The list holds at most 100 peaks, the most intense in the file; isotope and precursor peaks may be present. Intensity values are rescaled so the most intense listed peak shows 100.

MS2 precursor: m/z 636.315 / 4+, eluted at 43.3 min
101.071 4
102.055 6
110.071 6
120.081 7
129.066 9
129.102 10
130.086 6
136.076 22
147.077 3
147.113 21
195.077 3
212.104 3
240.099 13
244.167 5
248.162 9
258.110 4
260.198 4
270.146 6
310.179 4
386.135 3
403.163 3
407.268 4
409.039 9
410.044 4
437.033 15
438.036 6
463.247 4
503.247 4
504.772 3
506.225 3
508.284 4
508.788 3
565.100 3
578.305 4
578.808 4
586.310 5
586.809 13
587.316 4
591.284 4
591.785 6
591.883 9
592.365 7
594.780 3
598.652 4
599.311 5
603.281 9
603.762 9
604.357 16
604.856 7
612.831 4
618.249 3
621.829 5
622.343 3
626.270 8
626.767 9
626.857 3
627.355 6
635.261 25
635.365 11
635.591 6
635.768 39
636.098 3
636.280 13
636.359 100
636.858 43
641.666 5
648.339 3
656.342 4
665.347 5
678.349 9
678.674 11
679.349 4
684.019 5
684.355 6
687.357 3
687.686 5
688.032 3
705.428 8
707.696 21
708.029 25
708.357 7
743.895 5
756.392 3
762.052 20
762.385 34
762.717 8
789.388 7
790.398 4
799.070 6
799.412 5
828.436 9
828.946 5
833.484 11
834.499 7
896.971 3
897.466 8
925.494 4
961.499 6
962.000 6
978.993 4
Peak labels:
- y1, 147.113
- y2, 310.179
- y5, 599.311
- y10²⁺, 612.831
- y14²⁺, 828.436
- y15²⁺, 896.971
- y16²⁺, 961.499
- y17³⁺, 684.019
- y18³⁺, 707.696
- y19³⁺, 762.052
- b2, 258.110
- y1-H2O, 129.102
- y1-NH3, 130.086
- y2-NH3²⁺, 147.077
- b2-H2O, 240.099
- b3-H2O, 403.163
- a1, 102.055
- immonium Q, 101.071
- immonium H, 110.071
- immonium F, 120.081
- immonium Y, 136.076
- y17³⁺+i, 684.355
- y18³⁺+i, 708.029
- y19³⁺+i, 762.385
- y19³⁺+2i, 762.717
- y15²⁺+i, 897.466
- y16²⁺+i, 962.000
First choice: EQYAQEHGLNFQRLLDTSTYK at M+1, probability 90%
Modifications: none; Calculated monoisotopic mass: 2540.2296 Da; Backbone bonds with an ion: 10 of 20; Protein: Phosphomevalonate kinase (PMVK, Q15126); Precursor neutral mass: 2541.231 Da (M+1 peak); Order not fixed by the main ion series: E1-Q2, G8-F11, Q12-D16, T17-T19

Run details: Biological source: Homo sapiens. The sample was digested using trypsin. The spectra were recorded with HCD fragmentation.